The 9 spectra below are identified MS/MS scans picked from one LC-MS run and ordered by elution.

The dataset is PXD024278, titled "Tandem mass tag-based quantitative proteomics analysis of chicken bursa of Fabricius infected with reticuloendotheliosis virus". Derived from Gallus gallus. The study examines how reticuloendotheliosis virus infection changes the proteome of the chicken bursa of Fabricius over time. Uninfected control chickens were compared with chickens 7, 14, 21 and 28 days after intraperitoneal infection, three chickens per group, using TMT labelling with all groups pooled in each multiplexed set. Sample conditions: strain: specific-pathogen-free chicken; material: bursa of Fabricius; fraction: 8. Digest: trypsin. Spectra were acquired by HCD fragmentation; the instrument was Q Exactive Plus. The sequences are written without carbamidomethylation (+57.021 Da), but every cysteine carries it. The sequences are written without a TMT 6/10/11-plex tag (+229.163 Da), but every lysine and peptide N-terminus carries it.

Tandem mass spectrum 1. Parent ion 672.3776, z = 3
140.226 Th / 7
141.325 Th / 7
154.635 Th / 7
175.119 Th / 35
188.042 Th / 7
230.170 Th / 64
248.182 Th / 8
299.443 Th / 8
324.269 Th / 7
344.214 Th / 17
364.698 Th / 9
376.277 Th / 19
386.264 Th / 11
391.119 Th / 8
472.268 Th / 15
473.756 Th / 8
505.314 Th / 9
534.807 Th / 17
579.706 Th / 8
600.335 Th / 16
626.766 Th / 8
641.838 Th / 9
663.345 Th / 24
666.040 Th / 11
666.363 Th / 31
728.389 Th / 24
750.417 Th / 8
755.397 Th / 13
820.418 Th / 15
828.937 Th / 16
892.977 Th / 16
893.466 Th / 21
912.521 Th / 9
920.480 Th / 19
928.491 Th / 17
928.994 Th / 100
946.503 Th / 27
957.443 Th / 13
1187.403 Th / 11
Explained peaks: 230.170 (tag ion), 344.214 (b1), 376.277 (y1), 472.268 (b2), 473.756 (y6++), 505.314 (y2), 534.807 (b7++), 600.335 (b3), 666.040 (precursor-H2O+++), 666.363 (precursor-NH3+++), 728.389 (b4), 755.397 (b11++), 912.521 (b6), 928.491 (y6-H2O), 946.503 (y6)
Sequence: NQQQIARPSQEEK with an M+1 precursor, 99%
PTMs: only the fixed ones; Formula: C79[13C]8H146N24[15N]2O28; Neutral mass: 2014.111 Da (M+1 peak)

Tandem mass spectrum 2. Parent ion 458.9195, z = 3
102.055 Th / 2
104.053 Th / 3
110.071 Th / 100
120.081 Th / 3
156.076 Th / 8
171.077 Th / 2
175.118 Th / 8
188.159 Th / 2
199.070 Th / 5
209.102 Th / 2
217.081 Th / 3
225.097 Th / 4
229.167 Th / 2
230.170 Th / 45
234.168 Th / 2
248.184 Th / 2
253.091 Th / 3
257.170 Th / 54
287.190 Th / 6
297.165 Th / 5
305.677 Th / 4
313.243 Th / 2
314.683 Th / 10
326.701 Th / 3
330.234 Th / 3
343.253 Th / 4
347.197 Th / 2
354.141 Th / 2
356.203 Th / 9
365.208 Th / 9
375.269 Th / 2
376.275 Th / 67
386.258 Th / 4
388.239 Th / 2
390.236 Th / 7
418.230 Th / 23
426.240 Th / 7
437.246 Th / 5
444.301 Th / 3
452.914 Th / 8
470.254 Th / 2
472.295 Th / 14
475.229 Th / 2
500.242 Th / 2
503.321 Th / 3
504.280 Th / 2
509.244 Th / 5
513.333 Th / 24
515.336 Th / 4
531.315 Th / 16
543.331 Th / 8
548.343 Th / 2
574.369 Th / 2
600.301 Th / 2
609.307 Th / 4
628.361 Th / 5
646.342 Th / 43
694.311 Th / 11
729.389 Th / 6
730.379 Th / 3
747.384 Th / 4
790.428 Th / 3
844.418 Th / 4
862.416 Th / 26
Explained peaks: 104.053 (imm M), 110.071 (imm H), 199.070 (internal DT-H2O), 217.081 (internal DT), 225.097 (internal N[+0.9840]H-CO), 230.170 (tag ion), 253.091 (internal N[+0.9840]H), 257.170 (y2++), 287.190 (b1), 314.683 (y3++), 354.141 (internal TN[+0.9840]H), 356.203 (y4-H2O++), 365.208 (y4++), 376.275 (y1), 390.236 (a2), 418.230 (b2), 452.914 (precursor-H2O+++), 470.254 (y6-H2O++), 500.242 (b7++), 503.321 (a3), 513.333 (y2), 531.315 (b3), 628.361 (y3), 646.342 (b4), 747.384 (b5), 862.416 (b6)
Sequence: GMLDTN[+0.9840]HK, 99%
PTMs: deamidation on N6; Formula: C53[13C]8H101N13[15N]2O18S; Neutral mass: 1373.737 Da

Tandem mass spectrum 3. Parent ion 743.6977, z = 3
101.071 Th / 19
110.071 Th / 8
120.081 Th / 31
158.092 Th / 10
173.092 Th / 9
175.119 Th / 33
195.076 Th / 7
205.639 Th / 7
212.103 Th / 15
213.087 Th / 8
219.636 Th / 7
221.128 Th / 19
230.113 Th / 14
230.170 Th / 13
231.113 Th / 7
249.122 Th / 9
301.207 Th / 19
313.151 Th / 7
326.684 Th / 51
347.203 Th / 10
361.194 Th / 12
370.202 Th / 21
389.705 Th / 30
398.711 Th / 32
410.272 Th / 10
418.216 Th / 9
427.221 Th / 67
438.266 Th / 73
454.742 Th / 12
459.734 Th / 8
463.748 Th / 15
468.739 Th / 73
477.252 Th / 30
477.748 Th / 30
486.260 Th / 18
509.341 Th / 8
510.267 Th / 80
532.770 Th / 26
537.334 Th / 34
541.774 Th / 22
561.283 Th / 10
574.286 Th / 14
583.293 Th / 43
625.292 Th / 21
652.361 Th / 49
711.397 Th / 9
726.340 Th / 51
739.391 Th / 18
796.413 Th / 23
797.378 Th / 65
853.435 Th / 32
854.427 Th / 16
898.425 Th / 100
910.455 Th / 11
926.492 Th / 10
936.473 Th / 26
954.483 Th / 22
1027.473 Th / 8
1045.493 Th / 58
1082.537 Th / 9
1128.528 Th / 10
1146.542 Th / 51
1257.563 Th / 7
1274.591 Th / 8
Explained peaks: 101.071 (imm Q), 110.071 (imm H), 120.081 (imm F), 158.092 (y1-NH3), 173.092 (internal TA), 175.119 (y1), 212.103 (internal TQ-H2O), 219.636 (b2++), 221.128 (internal TF-CO), 230.113 (internal TQ), 230.170 (tag ion), 231.113 (internal TF-H2O), 249.122 (internal TF), 301.207 (b1), 313.151 (y5++), 326.684 (b4++), 347.203 (y3), 361.194 (b5-H2O++), 370.202 (b5++), 389.705 (b6-H2O++), 398.711 (b6++), 410.272 (a2), 418.216 (b7-H2O++), 427.221 (b7++), 438.266 (b2), 468.739 (b8-H2O++), 477.748 (b8++), 509.341 (a3), 510.267 (y4), 532.770 (b9-H2O++), 537.334 (b3), 541.774 (b9++), 583.293 (b10-H2O++), 625.292 (y5), 652.361 (b4), 711.397 (a5), 726.340 (y6), 739.391 (b5), 796.413 (b6), 797.378 (y7), 853.435 (b7), 898.425 (y8), 926.492 (a8), 936.473 (b8-H2O), 954.483 (b8), 1045.493 (y9), 1082.537 (b9), 1128.528 (y10-H2O), 1146.542 (y10), 1257.563 (y11-NH3), 1274.591 (y11)
Sequence: AHVDSGGTQTFTATDYTAR with an M+1 precursor, 99%
PTMs: only the fixed ones; Formula: C92[13C]4H147N26[15N]O34; Neutral mass: 2228.071 Da (M+1 peak)

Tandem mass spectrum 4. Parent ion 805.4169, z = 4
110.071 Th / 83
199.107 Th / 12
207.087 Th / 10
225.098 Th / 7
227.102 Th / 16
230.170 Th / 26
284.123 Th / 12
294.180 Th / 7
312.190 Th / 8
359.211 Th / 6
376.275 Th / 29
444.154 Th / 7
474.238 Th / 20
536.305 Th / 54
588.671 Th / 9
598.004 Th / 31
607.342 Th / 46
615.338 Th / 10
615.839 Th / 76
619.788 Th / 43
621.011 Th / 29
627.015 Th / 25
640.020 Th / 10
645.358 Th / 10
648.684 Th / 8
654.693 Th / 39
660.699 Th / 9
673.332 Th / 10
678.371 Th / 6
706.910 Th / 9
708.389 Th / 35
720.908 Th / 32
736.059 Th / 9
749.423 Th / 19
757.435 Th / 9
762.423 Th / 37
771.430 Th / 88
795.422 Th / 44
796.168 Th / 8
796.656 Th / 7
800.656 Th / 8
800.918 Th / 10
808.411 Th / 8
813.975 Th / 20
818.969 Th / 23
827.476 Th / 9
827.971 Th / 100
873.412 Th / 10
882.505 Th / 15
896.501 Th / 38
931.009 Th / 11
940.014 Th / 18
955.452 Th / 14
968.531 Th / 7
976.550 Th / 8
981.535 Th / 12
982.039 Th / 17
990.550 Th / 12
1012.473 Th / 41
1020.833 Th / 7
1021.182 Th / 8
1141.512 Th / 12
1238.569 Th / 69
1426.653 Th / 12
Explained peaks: 110.071 (imm H), 199.107 (internal TP), 207.087 (internal HS-H2O), 225.098 (internal HS), 227.102 (internal PE), 230.170 (tag ion), 284.123 (internal PEG), 294.180 (internal PIT-H2O), 312.190 (internal PIT), 359.211 (b1), 376.275 (y1), 444.154 (internal PEGC), 474.238 (b2), 536.305 (y2), 598.004 (b13+++), 607.342 (y3), 615.839 (b8++), 619.788 (y9++), 627.015 (b14+++), 660.699 (b15+++), 673.332 (b5), 708.389 (y4), 720.908 (b10++), 736.059 (b17+++), 762.423 (b11-H2O++), 771.430 (b11++), 795.422 (y5), 800.656 (precursor-H2O++++), 808.411 (b19+++), 818.969 (b12-H2O++), 827.971 (b12++), 873.412 (b7), 896.501 (b13++), 931.009 (b14-H2O++), 940.014 (b14++), 955.452 (y6), 981.535 (b15-H2O++), 982.039 (b15-H2O++ isotope), 990.550 (b15++), 1012.473 (y7), 1141.512 (y8), 1238.569 (y9), 1426.653 (y11)
Sequence: EN[+0.9840]AGAAEKPITIHSTPEGCSTACK with an M+1 precursor, 90%
PTMs: deamidation on N2; Formula: C127[13C]12H228N33[15N]3O46S2; Neutral mass: 3217.638 Da (M+1 peak)

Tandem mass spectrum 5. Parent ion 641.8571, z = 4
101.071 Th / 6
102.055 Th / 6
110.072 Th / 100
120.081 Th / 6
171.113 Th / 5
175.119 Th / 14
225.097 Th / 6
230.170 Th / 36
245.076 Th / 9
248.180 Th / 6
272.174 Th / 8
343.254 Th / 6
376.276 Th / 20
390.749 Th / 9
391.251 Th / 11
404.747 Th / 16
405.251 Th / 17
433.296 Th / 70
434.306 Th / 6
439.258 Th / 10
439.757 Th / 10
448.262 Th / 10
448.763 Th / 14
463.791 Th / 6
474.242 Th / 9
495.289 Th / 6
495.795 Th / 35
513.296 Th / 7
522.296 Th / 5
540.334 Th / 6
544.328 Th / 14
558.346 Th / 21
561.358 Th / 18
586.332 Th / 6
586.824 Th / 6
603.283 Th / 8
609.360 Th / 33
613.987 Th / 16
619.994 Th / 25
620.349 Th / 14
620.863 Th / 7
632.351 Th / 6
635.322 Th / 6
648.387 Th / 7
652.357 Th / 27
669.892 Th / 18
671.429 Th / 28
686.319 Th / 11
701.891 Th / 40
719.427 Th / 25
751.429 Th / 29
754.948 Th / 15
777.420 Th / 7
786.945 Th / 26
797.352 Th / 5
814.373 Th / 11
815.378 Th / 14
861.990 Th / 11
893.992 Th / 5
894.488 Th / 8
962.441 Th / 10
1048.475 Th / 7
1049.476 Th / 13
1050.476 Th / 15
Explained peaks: 101.071 (imm Q), 102.055 (imm E), 230.170 (tag ion), 376.276 (y1), 433.296 (y2), 495.795 (b4++), 561.358 (y3), 648.387 (y4), 652.357 (b7++), 701.891 (b8++), 751.429 (b9++), 786.945 (b10++), 893.992 (b12++), 894.488 (b12++ isotope)
Sequence: M[+15.9949]QQKPSEVVAVDESQGK with an M+1 precursor, 99%
PTMs: oxidation on M1; Formula: C101[13C]12H190N25[15N]3O36S; Neutral mass: 2563.399 Da (M+1 peak)

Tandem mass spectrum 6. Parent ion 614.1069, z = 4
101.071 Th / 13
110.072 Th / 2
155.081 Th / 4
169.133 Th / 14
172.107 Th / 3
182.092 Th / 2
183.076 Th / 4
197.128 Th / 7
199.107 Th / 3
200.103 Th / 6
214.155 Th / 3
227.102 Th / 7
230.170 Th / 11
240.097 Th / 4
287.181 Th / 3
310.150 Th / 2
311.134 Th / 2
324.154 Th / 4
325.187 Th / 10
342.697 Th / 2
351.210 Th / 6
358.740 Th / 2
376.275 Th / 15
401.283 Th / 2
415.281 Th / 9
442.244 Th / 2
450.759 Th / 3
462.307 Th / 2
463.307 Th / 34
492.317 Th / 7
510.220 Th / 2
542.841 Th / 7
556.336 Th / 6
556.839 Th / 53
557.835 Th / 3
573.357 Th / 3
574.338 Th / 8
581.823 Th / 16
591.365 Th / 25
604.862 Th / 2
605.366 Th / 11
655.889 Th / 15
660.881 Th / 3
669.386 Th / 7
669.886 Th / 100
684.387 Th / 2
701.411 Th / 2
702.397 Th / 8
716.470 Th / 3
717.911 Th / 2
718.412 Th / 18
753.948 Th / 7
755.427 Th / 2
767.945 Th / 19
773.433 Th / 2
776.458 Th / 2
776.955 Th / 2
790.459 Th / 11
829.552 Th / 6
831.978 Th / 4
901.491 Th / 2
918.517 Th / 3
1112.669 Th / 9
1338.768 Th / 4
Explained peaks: 101.071 (imm Q), 155.081 (internal PG), 169.133 (internal PV-CO), 172.107 (internal QA-CO), 197.128 (internal PV), 199.107 (internal EP-CO), 200.103 (internal QA), 227.102 (internal EP), 230.170 (tag ion), 287.181 (y3-H2O++), 324.154 (internal PEP), 325.187 (internal PVQ), 351.210 (y4-H2O++), 358.740 (b2++), 376.275 (y1), 415.281 (b3++), 450.759 (y6-H2O++), 463.307 (y2), 492.317 (b5++), 510.220 (internal PGEPE), 556.839 (b6++), 573.357 (y3-H2O), 574.338 (y3-NH3), 591.365 (y3), 605.366 (b7++), 660.881 (b8-H2O++), 669.886 (b8++), 701.411 (y4-H2O), 702.397 (y4-NH3), 716.470 (b2), 718.412 (b9++), 767.945 (b10++), 773.433 (y5-NH3), 790.459 (y5), 829.552 (b3), 831.978 (b11++), 901.491 (y6-NH3), 918.517 (y6), 1112.669 (b6), 1338.768 (b8)
Sequence: EKLPGEPEPVQAQQSK with an M+1 precursor, 99%
PTMs: only the fixed ones; Formula: C100[13C]12H185N24[15N]3O33; Neutral mass: 2452.398 Da (M+1 peak)

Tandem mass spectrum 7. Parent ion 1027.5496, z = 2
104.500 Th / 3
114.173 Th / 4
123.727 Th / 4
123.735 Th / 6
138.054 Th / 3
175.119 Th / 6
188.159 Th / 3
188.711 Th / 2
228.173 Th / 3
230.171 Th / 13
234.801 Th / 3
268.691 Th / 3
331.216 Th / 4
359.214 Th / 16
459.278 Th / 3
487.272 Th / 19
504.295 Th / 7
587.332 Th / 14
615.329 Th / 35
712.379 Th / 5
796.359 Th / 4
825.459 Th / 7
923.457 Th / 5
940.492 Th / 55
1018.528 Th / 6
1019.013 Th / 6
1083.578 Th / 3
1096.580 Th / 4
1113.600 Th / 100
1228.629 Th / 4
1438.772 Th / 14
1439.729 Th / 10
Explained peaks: 175.119 (y1), 230.171 (tag ion), 331.216 (a1), 359.214 (b1), 459.278 (a2), 487.272 (b2), 587.332 (a3), 615.329 (b3), 712.379 (b4), 825.459 (b5), 923.457 (b6-NH3), 940.492 (b6), 1018.528 (precursor-NH3++), 1096.580 (y10-NH3), 1113.600 (y10), 1228.629 (y11), 1438.772 (y13)
Sequence: EQQPLDPGNSQLQLTR with an M+1 precursor, 90%
PTMs: only the fixed ones; Formula: C84[13C]4H146N25[15N]O30; Neutral mass: 2053.085 Da (M+1 peak)

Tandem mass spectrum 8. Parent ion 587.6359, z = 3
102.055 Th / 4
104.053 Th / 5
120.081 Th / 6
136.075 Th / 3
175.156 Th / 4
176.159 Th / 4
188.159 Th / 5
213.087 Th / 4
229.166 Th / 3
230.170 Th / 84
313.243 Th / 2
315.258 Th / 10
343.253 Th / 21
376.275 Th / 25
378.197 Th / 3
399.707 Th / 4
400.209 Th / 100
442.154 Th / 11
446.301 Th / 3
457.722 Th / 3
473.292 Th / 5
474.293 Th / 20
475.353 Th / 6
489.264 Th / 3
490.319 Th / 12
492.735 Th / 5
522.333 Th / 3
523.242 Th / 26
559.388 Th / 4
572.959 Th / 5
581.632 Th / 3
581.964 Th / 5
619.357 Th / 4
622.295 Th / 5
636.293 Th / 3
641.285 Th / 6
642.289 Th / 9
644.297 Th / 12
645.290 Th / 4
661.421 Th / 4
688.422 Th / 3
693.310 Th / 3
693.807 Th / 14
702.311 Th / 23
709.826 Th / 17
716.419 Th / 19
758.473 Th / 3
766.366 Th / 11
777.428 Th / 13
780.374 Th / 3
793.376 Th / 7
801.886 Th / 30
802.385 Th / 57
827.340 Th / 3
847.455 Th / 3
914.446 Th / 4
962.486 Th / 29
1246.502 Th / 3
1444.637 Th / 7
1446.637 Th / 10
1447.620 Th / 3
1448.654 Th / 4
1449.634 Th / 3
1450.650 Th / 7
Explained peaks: 102.055 (imm E), 104.053 (imm M), 230.170 (tag ion), 315.258 (a1), 343.253 (b1), 376.275 (y1), 446.301 (a2), 457.722 (y6++), 473.292 (y2-NH3), 474.293 (b2), 490.319 (y2), 523.242 (y7++), 559.388 (a3), 581.632 (precursor-H2O+++), 581.964 (precursor-NH3+++), 619.357 (y3), 688.422 (a4), 709.826 (y10++), 716.419 (b4), 777.428 (y5), 847.455 (b5)
Sequence: LMLEMDGTENK plus a sodium ion in place of a proton (+21.982 Da), site not determined, 90%
Neutral mass: 1759.886 Da

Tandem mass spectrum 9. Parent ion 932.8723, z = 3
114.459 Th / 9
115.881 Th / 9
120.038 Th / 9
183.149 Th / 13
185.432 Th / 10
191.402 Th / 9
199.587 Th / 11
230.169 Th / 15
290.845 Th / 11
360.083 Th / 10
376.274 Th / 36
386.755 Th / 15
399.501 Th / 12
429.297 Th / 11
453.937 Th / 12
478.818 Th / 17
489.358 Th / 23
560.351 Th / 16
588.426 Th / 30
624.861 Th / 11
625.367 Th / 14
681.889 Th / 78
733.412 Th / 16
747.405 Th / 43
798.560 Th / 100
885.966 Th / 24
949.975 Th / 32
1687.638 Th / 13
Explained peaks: 230.169 (tag ion), 376.274 (y1), 386.755 (b3++), 478.818 (b5++), 489.358 (y2), 560.351 (b6++), 588.426 (y3), 624.861 (b7++), 625.367 (b7++ isotope), 681.889 (b8++), 747.405 (b9++), 798.560 (y5), 949.975 (b12++)
Sequence: KANIAYENMFEEVPIVIK with an M+1 precursor, 99%
PTMs: only the fixed ones; Formula: C121[13C]12H214N25[15N]3O34S; Neutral mass: 2795.595 Da (M+1 peak)